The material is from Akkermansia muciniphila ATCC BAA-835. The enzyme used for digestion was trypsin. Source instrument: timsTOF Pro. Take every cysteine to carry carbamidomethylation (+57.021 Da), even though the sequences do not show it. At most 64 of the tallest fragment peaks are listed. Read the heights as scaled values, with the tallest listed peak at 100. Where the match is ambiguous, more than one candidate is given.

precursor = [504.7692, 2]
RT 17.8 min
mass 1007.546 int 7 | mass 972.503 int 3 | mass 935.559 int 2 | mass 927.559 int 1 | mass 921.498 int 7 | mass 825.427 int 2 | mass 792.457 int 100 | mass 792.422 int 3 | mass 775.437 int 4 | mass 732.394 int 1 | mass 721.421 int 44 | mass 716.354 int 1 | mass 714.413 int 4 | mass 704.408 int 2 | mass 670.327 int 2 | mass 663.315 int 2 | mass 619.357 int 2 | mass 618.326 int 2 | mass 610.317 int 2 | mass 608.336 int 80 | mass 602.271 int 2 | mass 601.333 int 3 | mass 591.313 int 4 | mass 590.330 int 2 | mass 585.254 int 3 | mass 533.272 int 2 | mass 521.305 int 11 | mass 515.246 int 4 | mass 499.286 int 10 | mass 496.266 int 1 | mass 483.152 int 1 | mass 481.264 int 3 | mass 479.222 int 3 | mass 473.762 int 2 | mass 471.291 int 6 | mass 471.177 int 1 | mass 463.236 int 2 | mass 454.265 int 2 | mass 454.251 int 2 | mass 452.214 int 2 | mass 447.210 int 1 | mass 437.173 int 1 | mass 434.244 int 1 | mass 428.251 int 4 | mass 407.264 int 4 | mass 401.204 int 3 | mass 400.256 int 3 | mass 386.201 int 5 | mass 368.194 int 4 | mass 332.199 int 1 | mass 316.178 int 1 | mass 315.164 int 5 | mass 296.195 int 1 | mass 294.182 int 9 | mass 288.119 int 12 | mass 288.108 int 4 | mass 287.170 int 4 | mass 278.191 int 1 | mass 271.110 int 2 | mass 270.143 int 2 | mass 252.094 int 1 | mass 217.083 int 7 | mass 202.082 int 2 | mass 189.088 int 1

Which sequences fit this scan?
SEAISNLFK
Assignment confidence: 99%

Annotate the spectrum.
m/z 294.182: y2
m/z 407.264: y3
m/z 521.305: y4
m/z 608.336: y5
m/z 721.421: y6
m/z 792.457: y7
m/z 921.498: y8
m/z 217.083: b2
m/z 288.119: b3
m/z 401.204: b4
m/z 602.271: b6
m/z 590.330: y5-H2O
m/z 591.313: y5-NH3
m/z 775.437: y7-NH3
m/z 585.254: b6-NH3
m/z 189.088: a2
m/z 202.082: internal SN
m/z 315.164: internal ISN
m/z 386.201: internal AISN
m/z 428.251: internal ISNL

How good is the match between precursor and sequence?
Compared with the calculated m/z (504.7717), the error amounts to -4.9 ppm.

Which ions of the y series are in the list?
y2, y3, y4, y5, y6, y7 and y8.

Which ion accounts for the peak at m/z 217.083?
The peak at m/z 217.083 is assigned to b2, which represents the first 2 residues (SE), charge 1+.

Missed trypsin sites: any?
The peptide contains none.